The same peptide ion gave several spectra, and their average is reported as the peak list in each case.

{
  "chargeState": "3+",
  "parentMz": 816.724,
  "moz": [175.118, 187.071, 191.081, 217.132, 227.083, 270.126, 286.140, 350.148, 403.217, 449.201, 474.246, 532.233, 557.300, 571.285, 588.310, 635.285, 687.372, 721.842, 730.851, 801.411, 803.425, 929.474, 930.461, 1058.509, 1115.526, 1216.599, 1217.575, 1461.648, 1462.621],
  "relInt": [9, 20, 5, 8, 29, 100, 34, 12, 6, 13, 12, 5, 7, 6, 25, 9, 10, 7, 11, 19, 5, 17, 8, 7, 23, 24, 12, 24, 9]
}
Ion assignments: {"175.118": "y1 +R", "403.217": "y3 +VE", "474.246": "y4 +A", "588.310": "y5 +N", "687.372": "y6 +V", "801.411": "y7 +N", "929.474": "y8 +Q", "1058.509": "y9 +E", "1115.526": "y10 +G", "1216.599": "y11 +T", "730.851": "y13++ +PF", "187.071": "b2 +DA", "286.140": "b3 +V", "449.201": "b4 +Y", "635.285": "b5 +W", "571.285": "y5-NH3", "721.842": "y13-H2O++", "350.148": "YW internal", "532.233": "PFTGE internal", "930.461": "y8 isotope"}
Sequence: DAVYWQPQPFTGEQNVNAVER
Certainty: confident
Modifications: none
Calculated mass: 2447.1506 Da
Cleavages seen: 15 of 20
Order not fixed by the main ion series: D1-A2, Q6-Q8, P9-F10, V19-E20

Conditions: Sample: Escherichia coli. The data were collected using HCD fragmentation.